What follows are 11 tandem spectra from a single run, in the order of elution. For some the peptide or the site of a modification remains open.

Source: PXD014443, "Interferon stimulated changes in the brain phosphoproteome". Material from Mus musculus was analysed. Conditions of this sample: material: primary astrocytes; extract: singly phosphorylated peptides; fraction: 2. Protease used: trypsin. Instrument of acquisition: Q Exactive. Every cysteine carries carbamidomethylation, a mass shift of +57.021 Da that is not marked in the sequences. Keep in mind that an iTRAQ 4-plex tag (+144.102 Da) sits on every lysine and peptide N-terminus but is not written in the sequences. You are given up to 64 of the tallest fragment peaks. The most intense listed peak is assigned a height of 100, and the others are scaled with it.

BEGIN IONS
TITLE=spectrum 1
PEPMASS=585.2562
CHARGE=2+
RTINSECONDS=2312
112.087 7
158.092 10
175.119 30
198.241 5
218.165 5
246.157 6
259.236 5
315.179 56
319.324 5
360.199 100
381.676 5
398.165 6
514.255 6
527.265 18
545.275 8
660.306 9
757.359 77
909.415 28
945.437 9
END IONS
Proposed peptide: TS[+79.9663]PGGADGGAR, 85%; else T[+79.9663]SPGGADGGAR, 10%
Positional isomers that this scan does not fully resolve.
Error: -1.5 ppm
Stretches of unproven order: G4-D7, G8-A10
Peak labels, assuming the first:
112.087	imm. R-NH3
158.092	y1-NH3
175.119	y1
246.157	b1
315.179	b2-H3PO4
360.199	y4
398.165	internal PGGAD
660.306	y8
757.359	y9

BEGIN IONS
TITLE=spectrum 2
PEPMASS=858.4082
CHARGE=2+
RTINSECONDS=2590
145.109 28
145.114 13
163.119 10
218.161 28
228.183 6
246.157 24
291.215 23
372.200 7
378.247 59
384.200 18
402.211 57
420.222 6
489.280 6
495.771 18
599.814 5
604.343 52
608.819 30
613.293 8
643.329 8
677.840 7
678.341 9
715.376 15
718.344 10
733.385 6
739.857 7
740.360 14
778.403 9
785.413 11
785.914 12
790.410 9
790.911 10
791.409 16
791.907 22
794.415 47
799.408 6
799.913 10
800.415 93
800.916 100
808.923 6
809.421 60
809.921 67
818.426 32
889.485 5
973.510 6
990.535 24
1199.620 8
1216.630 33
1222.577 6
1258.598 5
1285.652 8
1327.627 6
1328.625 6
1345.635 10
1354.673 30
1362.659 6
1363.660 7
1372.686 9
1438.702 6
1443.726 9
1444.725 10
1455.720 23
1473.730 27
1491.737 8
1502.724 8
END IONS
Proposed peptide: TSS[+79.9663]PETREPESK, 99%
Error: +0.0 ppm
Stretches of unproven order: S2-S3, P4-E5, P9-E10
Peak labels:
145.109	intact tag
218.161	a1
246.157	b1
291.215	y1
378.247	y2
402.211	b3-H3PO4
489.280	y3-H2O
495.771	y7 2+
599.814	y9-H2O 2+
604.343	y4
608.819	y9 2+
613.293	internal PETRE
643.329	y10-H3PO4 2+
715.376	y5-H2O
733.385	y5
809.421	prec-H3PO4 2+
809.921	prec-H3PO4 2+ isotope
889.485	y6
973.510	y7-NH3
990.535	y7
1216.630	y9
1285.652	y10-H3PO4
1327.627	b11-H3PO4
1328.625	b11-H3PO4 isotope
1372.686	y11-H3PO4

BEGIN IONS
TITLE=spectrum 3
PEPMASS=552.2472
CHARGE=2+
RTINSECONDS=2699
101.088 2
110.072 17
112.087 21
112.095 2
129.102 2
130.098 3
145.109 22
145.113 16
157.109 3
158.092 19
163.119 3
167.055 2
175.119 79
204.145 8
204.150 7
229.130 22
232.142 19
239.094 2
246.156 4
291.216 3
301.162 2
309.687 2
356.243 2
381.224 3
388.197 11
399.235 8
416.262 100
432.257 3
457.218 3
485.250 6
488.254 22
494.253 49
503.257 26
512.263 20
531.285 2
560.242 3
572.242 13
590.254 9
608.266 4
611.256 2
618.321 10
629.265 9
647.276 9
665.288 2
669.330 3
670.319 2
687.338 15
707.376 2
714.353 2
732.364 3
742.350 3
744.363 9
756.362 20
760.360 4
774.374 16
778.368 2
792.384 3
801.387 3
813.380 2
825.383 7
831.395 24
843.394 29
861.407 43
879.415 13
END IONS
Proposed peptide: SSS[+79.9663]SDGLAR, 85%; else SS[+79.9663]SSDGLAR, 10%
Positional isomers that this scan does not fully resolve.
Error: +1.9 ppm
Stretches of unproven order: S2-S3, G6-L7
Peak labels, assuming the first:
112.087	imm. R-NH3
145.109	intact tag
157.109	y1-H2O
158.092	y1-NH3
175.119	y1
204.145	a1
229.130	y2-NH3
232.142	b1
246.156	y2
301.162	b2-H2O
388.197	b3-H3PO4
399.235	y4-NH3
416.262	y4
503.257	prec-H3PO4 2+
531.285	y5
590.254	b5-H3PO4
618.321	y6
647.276	b6-H3PO4
687.338	y7-H3PO4
760.360	b7-H3PO4
774.374	y8-H3PO4
831.395	b8-H3PO4

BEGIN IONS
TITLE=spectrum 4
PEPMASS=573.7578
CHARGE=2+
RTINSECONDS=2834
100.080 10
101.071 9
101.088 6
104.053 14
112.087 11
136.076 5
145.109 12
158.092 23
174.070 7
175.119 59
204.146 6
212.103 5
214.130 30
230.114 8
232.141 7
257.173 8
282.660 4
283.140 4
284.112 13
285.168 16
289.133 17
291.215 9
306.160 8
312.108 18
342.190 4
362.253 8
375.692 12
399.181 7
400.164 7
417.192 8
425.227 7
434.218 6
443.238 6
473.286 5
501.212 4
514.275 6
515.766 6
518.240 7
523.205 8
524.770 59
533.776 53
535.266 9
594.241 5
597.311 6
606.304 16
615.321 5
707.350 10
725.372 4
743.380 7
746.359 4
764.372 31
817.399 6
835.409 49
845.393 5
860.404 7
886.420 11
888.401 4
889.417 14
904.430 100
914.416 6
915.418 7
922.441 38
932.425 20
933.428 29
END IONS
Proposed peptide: S[+79.9663]AGTATQMR, 99%
Error: -1.0 ppm
Stretches of unproven order: none
Peak labels:
101.071	imm. Q
104.053	imm. M
112.087	imm. R-NH3
145.109	intact tag
158.092	y1-NH3
175.119	y1
212.103	internal TQ-H2O
230.114	internal TQ
284.112	a1
285.168	b2-H3PO4
289.133	y2-NH3
306.160	y2
312.108	b1
342.190	b3-H3PO4
417.192	y3-NH3
434.218	y3
443.238	b4-H3PO4
514.275	b5-H3PO4
518.240	y4-NH3
523.205	b4-H2O
524.770	prec-H3PO4 2+
535.266	y4
594.241	b5-H2O
606.304	y5
615.321	b6-H3PO4
707.350	y6
743.380	b7-H3PO4
746.359	y7-H2O
764.372	y7
817.399	y8-H2O
835.409	y8

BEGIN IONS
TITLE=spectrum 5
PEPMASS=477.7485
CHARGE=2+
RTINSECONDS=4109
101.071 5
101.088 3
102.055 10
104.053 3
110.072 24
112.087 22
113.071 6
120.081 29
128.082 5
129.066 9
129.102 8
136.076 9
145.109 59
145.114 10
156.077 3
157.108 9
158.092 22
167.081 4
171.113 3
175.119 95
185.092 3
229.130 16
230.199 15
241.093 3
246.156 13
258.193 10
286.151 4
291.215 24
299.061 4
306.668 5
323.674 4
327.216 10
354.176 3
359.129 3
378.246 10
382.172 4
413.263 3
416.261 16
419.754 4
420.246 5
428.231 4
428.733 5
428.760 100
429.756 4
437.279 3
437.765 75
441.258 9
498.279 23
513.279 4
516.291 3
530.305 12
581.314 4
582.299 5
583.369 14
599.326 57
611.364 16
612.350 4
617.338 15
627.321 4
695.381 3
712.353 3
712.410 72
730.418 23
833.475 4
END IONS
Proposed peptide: LS[+79.9663]NGLAR, 99%
Error: +0.7 ppm
Stretches of unproven order: G4-L5
Peak labels:
112.087	imm. R-NH3
145.109	intact tag
157.108	y1-H2O
158.092	y1-NH3
171.113	internal GL
175.119	y1
229.130	y2-NH3
230.199	a1
246.156	y2
258.193	b1
327.216	b2-H3PO4
416.261	y4
428.760	prec-H3PO4 2+
441.258	b3-H3PO4
498.279	b4-H3PO4
513.279	y5-NH3
530.305	y5
599.326	y6-H3PO4
611.364	b5-H3PO4

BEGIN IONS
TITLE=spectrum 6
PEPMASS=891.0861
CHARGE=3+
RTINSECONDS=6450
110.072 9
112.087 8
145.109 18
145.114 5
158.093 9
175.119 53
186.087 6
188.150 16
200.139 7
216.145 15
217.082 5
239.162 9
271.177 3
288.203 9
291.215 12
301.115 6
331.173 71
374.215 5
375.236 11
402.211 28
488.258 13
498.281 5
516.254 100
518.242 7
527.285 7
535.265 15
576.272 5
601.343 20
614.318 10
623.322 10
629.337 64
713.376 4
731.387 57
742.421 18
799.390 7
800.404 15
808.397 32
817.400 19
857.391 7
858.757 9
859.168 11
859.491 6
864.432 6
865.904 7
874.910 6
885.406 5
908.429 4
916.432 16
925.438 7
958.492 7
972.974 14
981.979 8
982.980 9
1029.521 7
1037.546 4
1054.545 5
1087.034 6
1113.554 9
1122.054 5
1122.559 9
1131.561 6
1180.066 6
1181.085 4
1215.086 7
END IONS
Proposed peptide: ADANLLTDTGTESSPRS[+79.9663]PVCSLR, 95%
Error: -2.9 ppm
Stretches of unproven order: T7-D8, T9-S14, P15-S17, P18-V19
Peak labels:
112.087	imm. R-NH3
145.109	intact tag
158.093	y1-NH3
175.119	y1
186.087	internal AN
188.150	a1
216.145	b1
217.082	internal TD
271.177	y2-NH3
288.203	y2
301.115	internal DAN
331.173	b2
374.215	a3
375.236	y3
402.211	b3
488.258	a4
516.254	b4
518.242	y4-NH3
527.285	y9-H3PO4 2+
535.265	y4
576.272	y9 2+
601.343	a5
614.318	y11-H3PO4 2+
629.337	b5
713.376	y6-H2O
731.387	y6
742.421	b6
800.404	y7-H3PO4
808.397	y15-H3PO4 2+
857.391	y15 2+
865.904	y16-H3PO4 2+
885.406	prec-NH3 3+
916.432	y17-H3PO4 2+
958.492	b8
972.974	y18-H3PO4 2+
1029.521	y19-H3PO4 2+
1122.054	y21-H3PO4 2+
1122.559	y21-H3PO4 2+ isotope

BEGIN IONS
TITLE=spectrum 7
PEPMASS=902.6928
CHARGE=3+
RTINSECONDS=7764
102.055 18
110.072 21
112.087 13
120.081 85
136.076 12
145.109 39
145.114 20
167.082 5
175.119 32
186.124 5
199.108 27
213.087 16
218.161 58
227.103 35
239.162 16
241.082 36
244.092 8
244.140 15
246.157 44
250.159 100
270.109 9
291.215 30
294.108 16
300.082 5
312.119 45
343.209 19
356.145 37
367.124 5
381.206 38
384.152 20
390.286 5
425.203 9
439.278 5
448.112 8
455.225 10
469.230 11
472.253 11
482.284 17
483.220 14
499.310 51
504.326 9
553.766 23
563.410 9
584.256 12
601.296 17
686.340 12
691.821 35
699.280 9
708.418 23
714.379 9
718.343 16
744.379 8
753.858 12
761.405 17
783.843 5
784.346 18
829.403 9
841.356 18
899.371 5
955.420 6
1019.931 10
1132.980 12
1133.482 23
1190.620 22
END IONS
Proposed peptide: TPEELDDS[+79.9663]DFETEDFDVRS[+79.9663]R, 99%
Error: +0.9 ppm
Stretches of unproven order: D7-S19
Peak labels:
102.055	imm. E
112.087	imm. R-NH3
120.081	imm. F
145.109	intact tag
175.119	y1
199.108	internal PE-CO
218.161	a1
227.103	internal PE
244.140	y2-H3PO4
246.157	b1
250.159	y4-H3PO4 2+
343.209	b2
356.145	internal PEE
381.206	y6-H3PO4 2+
469.230	internal PEEL
472.253	b3
499.310	y4-H3PO4
553.766	y9-H3PO4 2+
584.256	internal PEELD
601.296	b4
691.821	y11-H3PO4 2+
699.280	internal PEELDD
714.379	b5
761.405	y6-H3PO4
829.403	b6

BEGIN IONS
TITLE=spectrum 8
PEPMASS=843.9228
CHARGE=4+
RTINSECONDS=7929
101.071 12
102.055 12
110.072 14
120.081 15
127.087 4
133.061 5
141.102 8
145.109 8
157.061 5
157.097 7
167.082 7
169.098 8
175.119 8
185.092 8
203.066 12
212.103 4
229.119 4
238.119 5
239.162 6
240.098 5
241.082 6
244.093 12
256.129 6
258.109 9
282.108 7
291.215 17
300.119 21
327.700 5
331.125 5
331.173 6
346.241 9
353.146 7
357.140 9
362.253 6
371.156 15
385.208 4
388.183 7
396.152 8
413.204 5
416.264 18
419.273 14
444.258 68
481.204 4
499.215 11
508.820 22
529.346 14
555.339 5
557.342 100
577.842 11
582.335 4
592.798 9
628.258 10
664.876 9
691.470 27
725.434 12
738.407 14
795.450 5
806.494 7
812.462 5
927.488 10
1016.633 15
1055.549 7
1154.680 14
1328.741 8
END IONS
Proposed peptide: EGLLPASDQEAGGPSDIFSSSS[+79.9663]PLDKGAK, 30%; else EGLLPASDQEAGGPS[+79.9663]DIFSSSSPLDKGAK, 25%; else EGLLPASDQEAGGPSDIFS[+79.9663]SSSPLDKGAK, 15%; else EGLLPASDQEAGGPSDIFSS[+79.9663]SSPLDKGAK, 10%
Positional isomers that this scan does not fully resolve.
Peak labels, assuming the first:
101.071	imm. Q
102.055	imm. E
120.081	imm. F
141.102	internal PA-CO
145.109	intact tag
157.097	internal PS-CO
167.082	internal PS-H2O
169.098	internal PA
185.092	internal PS
203.066	internal SD
212.103	internal GGP
229.119	internal DI
238.119	internal PAS-H2O
240.098	internal QE-H2O
244.093	internal DQ
256.129	internal PAS
258.109	internal QE
282.108	internal PSD-H2O
291.215	y1
300.119	internal PSD
331.125	internal SDQ
331.173	b2
346.241	y4 2+
357.140	internal GPSD
362.253	y2
371.156	internal PASD
413.204	internal PSDI
416.264	a3
419.273	y3
444.258	b3
499.215	internal PASDQ
508.820	y7 2+
529.346	a4
557.342	b4
628.258	internal PASDQE
691.470	y4
725.434	b6
806.494	y5
812.462	b7
927.488	b8
1016.633	y7
1055.549	b9

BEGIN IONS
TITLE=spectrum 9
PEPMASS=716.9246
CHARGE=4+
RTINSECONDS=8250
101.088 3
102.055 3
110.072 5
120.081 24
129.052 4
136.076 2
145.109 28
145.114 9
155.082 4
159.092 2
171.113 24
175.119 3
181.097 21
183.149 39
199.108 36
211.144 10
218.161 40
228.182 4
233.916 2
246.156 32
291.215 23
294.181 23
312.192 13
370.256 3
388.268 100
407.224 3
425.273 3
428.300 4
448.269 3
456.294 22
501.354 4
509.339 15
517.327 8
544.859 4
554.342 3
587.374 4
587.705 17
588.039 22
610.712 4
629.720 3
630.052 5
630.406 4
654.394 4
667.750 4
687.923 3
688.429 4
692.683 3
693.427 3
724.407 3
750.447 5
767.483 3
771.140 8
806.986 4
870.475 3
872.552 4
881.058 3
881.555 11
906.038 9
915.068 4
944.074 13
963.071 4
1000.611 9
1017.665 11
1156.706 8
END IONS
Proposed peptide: TPLPTIIGS[+79.9663]PTKTTAPFKIPK, 95%
Error: +0.6 ppm
Stretches of unproven order: P2-L3, P4-T5, I7-S9, P10-T14, P16-K18
Peak labels:
120.081	imm. F
145.109	intact tag
171.113	internal IG
181.097	internal PT-H2O
183.149	internal PL-CO
199.108	internal PT
211.144	internal PL
218.161	a1
246.156	b1
291.215	y1
294.181	internal LPT-H2O
312.192	internal LPT
370.256	y2-H2O
388.268	y2
425.273	internal LPTI
428.300	a3
456.294	b3
501.354	y3
509.339	y6 2+
517.327	internal PFK
544.859	y7 2+
587.705	y12 3+
588.039	y12 3+ isotope
630.406	internal PFKI
654.394	b5
767.483	b6
872.552	y12-NH3 2+
881.058	y12 2+
944.074	y14-H3PO4 2+
1000.611	y15-H3PO4 2+
1017.665	y6

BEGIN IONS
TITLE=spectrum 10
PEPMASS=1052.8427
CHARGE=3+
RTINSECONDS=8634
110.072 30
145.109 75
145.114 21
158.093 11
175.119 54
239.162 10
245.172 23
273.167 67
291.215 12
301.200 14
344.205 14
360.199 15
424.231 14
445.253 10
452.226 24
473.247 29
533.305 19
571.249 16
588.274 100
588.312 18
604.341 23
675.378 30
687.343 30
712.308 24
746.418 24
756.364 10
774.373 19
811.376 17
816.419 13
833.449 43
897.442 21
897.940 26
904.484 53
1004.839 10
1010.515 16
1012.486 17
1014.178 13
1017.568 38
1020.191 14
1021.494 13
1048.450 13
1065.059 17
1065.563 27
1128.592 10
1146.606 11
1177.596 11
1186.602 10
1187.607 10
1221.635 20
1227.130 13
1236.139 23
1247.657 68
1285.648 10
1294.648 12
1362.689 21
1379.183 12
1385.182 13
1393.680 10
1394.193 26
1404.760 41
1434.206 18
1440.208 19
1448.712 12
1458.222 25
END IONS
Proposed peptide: QAEDVSS[+79.9663]SGPRETLLDTELASAAAGTSLR, 50%; else QAEDVSSS[+79.9663]GPRETLLDTELASAAAGTSLR, 45%; else QAEDVS[+79.9663]SSGPRETLLDTELASAAAGTSLR, 5%
Positional isomers that this scan does not fully resolve.
Peak labels, assuming the first:
145.109	intact tag
158.093	y1-NH3
175.119	y1
245.172	a1
273.167	b1
344.205	b2
445.253	a3
473.247	b3
533.305	y5
571.249	b4-NH3
588.274	b4
604.341	y6
675.378	y7
687.343	b5
746.418	y8
756.364	b6-H2O
774.373	b6
816.419	y9-NH3
833.449	y9
904.484	y10
1017.568	y11
1020.191	prec-H3PO4 3+
1021.494	b18-H3PO4 2+
1065.059	y21 2+
1065.563	y21 2+ isotope
1128.592	y12-H2O
1146.606	y12
1186.602	y24-H3PO4 2+
1236.139	y25-H3PO4 2+
1247.657	y13
1362.689	y14

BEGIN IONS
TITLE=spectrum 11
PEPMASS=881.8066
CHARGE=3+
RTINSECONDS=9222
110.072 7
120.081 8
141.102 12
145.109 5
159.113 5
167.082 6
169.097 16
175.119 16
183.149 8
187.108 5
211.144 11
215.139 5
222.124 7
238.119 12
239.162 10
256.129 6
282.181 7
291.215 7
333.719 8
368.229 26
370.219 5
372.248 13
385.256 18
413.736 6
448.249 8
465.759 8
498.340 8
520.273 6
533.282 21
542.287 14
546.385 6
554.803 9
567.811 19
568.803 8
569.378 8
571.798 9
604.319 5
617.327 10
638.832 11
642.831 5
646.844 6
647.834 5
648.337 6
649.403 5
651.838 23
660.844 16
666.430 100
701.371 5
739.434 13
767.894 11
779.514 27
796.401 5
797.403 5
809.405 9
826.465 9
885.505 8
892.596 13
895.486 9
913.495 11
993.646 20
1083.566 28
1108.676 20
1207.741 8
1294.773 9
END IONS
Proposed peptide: ARPAAQSSTS[+79.9663]PASVDTLLPALPLR, 75%; else ARPAAQSS[+79.9663]TSPASVDTLLPALPLR, 15%; else ARPAAQSST[+79.9663]SPASVDTLLPALPLR, 5%
Positional isomers that this scan does not fully resolve.
Peak labels, assuming the first:
141.102	internal PA-CO
145.109	intact tag
159.113	internal SV-CO
169.097	internal PA
175.119	y1
183.149	internal LP-CO
187.108	internal SV
211.144	internal LP
215.139	internal TL
238.119	internal PAS-H2O
256.129	internal PAS
282.181	internal LPA
333.719	y6 2+
368.229	y3-NH3
370.219	b6 2+
372.248	b2
385.256	y3
413.736	b7 2+
448.249	b8-H2O 2+
498.340	y4
542.287	b10-H3PO4 2+
569.378	y5
649.403	y6-NH3
666.430	y6
739.434	b6
779.514	y7
826.465	b7
885.505	a8
892.596	y8
895.486	b8-H2O
913.495	b8
993.646	y9
1083.566	b10-H3PO4
1108.676	y10
1207.741	y11
1294.773	y12